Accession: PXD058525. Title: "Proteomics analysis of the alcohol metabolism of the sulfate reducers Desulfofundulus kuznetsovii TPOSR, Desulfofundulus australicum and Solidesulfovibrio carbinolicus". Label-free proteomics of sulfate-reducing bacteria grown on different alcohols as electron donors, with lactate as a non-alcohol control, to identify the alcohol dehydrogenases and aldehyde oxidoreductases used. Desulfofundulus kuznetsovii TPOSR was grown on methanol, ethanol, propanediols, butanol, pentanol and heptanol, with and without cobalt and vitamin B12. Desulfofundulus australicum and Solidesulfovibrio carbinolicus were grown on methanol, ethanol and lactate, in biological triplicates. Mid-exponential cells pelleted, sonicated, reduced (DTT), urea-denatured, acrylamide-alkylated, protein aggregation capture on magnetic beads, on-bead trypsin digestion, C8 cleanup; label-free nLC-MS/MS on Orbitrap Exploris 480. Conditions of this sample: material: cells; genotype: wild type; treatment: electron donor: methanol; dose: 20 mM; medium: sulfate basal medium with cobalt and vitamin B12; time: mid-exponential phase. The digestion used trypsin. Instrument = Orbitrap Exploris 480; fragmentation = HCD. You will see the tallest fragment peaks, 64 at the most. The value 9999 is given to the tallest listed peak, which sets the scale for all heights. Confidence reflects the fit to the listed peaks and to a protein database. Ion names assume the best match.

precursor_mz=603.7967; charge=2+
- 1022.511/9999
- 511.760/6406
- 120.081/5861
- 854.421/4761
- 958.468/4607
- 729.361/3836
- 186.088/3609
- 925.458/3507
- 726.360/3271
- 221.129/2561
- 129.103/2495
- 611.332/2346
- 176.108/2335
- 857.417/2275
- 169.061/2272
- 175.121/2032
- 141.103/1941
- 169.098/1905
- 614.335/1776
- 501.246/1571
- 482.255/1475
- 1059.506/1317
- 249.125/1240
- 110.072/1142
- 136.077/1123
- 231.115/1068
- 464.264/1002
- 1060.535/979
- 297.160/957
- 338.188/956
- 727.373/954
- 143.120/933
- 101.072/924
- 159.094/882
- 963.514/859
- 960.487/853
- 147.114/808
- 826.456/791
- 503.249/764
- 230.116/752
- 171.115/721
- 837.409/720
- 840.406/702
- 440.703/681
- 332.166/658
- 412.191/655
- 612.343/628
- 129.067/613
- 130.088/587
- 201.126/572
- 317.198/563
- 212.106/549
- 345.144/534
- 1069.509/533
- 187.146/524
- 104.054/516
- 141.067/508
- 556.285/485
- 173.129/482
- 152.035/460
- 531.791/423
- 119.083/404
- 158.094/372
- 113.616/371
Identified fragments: 175.121 (y1 +R), 338.188 (y2 +Y), 501.246 (y3 +Y), 614.335 (y4 +L), 729.361 (y5 +D), 857.417 (y6 +Q), 958.468 (y7 +T), 1059.506 (y8 +T), 249.125 (b2 +FT), 158.094 (y1-17), 840.406 (y6-17), 231.115 (b2-18), 332.166 (b3-18), 221.129 (a2), 345.144 (int TQD), 101.072 (imm(Q)), 120.081 (imm(F)), 136.077 (imm(Y))
Sequence: FTTQDLYYR (99%)
Modified residues: none
Mass error: +5.9 ppm
Matched intensity: 33%
Protein: DNA polymerase III subunit alpha (C3Y92_14240, A0A4P6I372)
Neutral mass: 1205.579 Da
Order taken from the database: none